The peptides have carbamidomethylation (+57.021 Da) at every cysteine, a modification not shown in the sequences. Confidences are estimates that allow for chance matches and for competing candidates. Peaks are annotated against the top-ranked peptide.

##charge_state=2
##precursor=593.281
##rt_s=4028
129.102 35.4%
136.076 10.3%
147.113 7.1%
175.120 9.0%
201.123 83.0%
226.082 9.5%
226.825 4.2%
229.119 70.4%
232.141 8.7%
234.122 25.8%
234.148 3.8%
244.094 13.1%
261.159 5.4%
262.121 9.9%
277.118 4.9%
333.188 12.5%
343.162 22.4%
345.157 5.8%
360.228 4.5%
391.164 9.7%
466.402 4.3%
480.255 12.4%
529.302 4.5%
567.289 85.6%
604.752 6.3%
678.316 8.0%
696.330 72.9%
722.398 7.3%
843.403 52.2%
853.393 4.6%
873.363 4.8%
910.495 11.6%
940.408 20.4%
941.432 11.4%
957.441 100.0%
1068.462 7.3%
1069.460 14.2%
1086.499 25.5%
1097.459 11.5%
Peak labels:
175.120 y1
232.141 y2
333.188 y3
480.255 y4
567.289 y5
696.330 y6
843.403 y7
957.441 y8
1086.499 y9
229.119 b2
343.162 b3
678.316 y6-H2O
940.408 y8-NH3
1068.462 y9-H2O
1069.460 y9-NH3
201.123 a2
226.082 internal EN-H2O
234.122 internal NF-CO
244.094 internal EN
262.121 internal NF
277.118 internal FE
391.164 internal ENF
Match: VENFESFTGR
Reliability: 99%
Modifications: none; Matched intensity: 83%; Taxon: Ramazzottius varieornatus; Observed mass: 1184.547 Da; Order not shown by the fragments: none

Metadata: Species listed for the study: Ramazzottius varieornatus and Hypsibius exemplaris. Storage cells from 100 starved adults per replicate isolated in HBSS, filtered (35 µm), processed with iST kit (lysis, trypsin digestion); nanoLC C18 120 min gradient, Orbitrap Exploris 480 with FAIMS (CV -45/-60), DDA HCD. Experimental condition: material: storage cells; treatment: starved 48 h. For digestion, trypsin was used. Which instrument and fragmentation? Orbitrap Exploris 480 and HCD.